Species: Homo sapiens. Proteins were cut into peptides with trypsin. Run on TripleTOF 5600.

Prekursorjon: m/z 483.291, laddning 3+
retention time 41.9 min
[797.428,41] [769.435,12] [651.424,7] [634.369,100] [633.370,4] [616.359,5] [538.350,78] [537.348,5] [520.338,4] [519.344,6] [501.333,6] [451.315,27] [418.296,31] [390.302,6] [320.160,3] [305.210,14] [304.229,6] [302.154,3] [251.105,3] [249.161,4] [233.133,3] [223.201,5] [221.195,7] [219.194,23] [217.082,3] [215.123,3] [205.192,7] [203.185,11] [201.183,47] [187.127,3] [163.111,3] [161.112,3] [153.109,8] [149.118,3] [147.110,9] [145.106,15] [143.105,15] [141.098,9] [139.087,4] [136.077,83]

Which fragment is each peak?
[(451.32, "y1"), (538.35, "y2"), (651.42, "y3"), (418.30, "b1"), (519.34, "b2"), (634.37, "b3"), (797.43, "b4"), (520.34, "y2-H2O"), (501.33, "b2-H2O"), (616.36, "b3-H2O"), (390.30, "a1"), (769.44, "a4"), (217.08, "internal TD"), (136.08, "immonium Y"), (305.21, "whole tag")]

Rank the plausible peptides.
[iTRAQ8plex]-LTDYISK[iTRAQ8plex], firm

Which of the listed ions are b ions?
b1, b2, b3 and b4.